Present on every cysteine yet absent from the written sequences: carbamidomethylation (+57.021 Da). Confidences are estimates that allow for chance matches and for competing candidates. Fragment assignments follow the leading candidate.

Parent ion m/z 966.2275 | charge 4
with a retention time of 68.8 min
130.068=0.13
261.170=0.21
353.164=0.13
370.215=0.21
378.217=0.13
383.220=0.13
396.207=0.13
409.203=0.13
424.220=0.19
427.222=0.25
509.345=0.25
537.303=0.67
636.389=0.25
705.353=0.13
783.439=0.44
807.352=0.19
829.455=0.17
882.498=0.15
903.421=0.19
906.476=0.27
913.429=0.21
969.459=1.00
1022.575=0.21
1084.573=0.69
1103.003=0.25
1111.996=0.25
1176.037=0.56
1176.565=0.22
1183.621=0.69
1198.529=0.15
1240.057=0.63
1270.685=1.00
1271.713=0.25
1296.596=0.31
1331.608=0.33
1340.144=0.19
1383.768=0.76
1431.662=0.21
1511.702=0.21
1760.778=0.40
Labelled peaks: b4-H2O 409.20; y3 424.22; b4 427.22; y4 537.30; y6 783.44; y7 882.50; b17²⁺ 969.46; y9 1084.57; b20-H2O²⁺ 1103.00; b20²⁺ 1112.00; b21²⁺ 1176.04; y10 1183.62; b22²⁺ 1240.06; y11 1270.69; b23²⁺ 1296.60; b24-NH3²⁺ 1331.61; b24²⁺ 1340.14; y12 1383.77
Top hit: [-17.0265]-QTITFQECAHDDARPALPSTQQLSVDSVFVLYNK
Reliability: high
Close rivals: none close
PTMs: cyclisation to pyroglutamate on the N-terminus; Theoretical neutral mass: 3860.8680 Da; Explained intensity: 66%; Backbone bonds with an ion: 12 of 33; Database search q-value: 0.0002; Protein match: Nidogen-1 (Nid1, P10493); Residues: 609-642; Organism: Mus musculus; Observed mass: 3860.881 Da

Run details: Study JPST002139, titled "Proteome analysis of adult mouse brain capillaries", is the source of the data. The sample was taken from Mus musculus. Brain capillary fractions isolated from single mouse brains and whole brain lysates; trypsin digestion with phase transfer surfactant; nanoLC on TripleTOF, information-dependent acquisition (IDA) and DIA/SWATH for quantification. Conditions of this sample: time: adult. Proteins were digested with trypsin. Tandem mass spectra were obtained on TripleTOF 5600.